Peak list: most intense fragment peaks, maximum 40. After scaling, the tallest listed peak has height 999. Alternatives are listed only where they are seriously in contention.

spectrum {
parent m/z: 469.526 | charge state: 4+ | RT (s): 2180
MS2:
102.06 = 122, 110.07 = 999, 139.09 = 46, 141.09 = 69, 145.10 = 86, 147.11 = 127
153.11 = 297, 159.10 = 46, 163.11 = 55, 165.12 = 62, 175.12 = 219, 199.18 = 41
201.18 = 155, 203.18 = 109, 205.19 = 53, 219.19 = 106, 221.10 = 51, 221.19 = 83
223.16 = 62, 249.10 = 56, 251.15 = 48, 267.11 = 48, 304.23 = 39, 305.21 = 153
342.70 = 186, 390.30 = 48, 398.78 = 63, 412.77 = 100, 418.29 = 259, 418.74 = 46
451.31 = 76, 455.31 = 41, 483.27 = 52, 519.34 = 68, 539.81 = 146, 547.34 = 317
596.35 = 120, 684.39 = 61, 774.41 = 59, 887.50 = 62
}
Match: (+304.21)-LEHLIENK(+304.21)DR (99%)
Elemental formula: C68[13C]14H139N23[15N]2O24; Calculated monoisotopic mass: 1874.0835 Da; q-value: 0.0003; Order not shown by the fragments: N7-D9
Ions assigned: 102.06 is Imm-E, 110.07 is Imm-H, 175.12 is y(1), 223.16 is internal HL-CO, 249.10 is internal EH-H2O, 251.15 is internal HL, 267.11 is internal EH, 305.21 is intact tag, 342.70 is b(3)²⁺, 390.30 is a(1), 418.29 is b(1), 418.74 is y(4)²⁺, 483.27 is y(5)²⁺, 519.34 is a(2), 539.81 is y(6)²⁺, 547.34 is b(2), 596.35 is y(7)²⁺, 684.39 is b(3)

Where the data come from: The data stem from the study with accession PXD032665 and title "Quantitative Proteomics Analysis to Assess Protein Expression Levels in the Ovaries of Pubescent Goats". The sample is from Capra hircus. Conditions of this sample: strain: Anhui white goat; material: ovary; itraq mix: prepubertal and pubertal ovaries. The sample was digested using trypsin. Measurements were performed with Q Exactive HF as the instrument.